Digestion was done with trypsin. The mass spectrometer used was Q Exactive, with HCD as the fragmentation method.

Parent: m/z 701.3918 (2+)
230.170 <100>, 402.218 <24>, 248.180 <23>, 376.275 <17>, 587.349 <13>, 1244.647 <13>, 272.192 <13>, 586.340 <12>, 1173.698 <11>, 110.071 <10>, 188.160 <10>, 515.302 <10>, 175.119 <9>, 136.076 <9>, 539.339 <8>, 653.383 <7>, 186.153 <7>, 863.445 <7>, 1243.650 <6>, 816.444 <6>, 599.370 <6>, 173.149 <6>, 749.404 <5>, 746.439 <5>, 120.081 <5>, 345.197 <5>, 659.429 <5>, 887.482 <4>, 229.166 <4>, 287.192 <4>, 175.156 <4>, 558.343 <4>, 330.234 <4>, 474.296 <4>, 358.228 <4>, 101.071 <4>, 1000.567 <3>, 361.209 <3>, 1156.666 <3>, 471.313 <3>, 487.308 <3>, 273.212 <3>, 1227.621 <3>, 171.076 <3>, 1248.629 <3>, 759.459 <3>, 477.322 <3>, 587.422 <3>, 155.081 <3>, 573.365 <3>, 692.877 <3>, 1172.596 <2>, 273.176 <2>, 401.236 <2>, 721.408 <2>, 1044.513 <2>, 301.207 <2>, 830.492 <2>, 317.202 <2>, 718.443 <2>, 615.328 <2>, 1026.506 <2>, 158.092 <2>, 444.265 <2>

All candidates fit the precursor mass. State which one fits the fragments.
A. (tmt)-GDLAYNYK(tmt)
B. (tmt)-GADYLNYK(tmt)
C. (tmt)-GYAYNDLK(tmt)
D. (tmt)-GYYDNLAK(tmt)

Answer: A

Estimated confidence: 99%
Labelled peaks: 136.08 (imm(Y)), 230.17 (cleaved tag), 287.19 (b1), 376.28 (y1), 402.22 (b2), 487.31 (a3), 515.30 (b3), 539.34 (y2), 558.34 (a4), 586.34 (b4), 653.38 (y3), 692.88 (parent-NH3²⁺), 721.41 (a5), 749.40 (b5), 816.44 (y4), 863.45 (b6), 887.48 (y5), 1000.57 (y6), 1026.51 (b7)